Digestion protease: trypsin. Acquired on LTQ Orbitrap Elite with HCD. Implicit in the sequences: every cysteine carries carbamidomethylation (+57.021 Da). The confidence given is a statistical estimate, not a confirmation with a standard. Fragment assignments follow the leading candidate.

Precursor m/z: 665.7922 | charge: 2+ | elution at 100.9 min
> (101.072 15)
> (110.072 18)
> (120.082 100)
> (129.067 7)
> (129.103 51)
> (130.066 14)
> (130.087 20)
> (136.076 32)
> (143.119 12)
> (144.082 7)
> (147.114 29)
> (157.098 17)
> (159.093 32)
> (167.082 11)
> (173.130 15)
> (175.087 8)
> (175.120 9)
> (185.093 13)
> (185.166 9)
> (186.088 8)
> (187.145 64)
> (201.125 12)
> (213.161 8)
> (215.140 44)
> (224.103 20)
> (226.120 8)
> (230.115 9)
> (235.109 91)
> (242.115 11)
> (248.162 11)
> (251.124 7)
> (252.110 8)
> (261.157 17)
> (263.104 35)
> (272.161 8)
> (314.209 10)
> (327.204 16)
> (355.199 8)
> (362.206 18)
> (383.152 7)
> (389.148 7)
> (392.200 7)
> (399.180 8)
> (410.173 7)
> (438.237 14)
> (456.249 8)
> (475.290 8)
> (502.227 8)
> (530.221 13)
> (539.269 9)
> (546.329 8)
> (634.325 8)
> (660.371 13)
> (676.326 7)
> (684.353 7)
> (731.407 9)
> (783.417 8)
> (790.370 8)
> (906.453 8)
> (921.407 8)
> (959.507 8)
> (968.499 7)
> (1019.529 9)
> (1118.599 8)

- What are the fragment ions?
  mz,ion
147.114,y1
261.157,y2
392.200,y3
539.269,y4
676.326,y5
790.370,y6
921.407,y7
263.104,b2
410.173,b3
129.103,y1-H2O
130.087,y1-NH3
235.109,a2
383.152,int(MNH)
399.180,int(NHF)
530.221,int(FMNH)
110.072,imm H
120.082,imm F

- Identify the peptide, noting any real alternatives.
  DFFMNHFMNK (confidence 99%)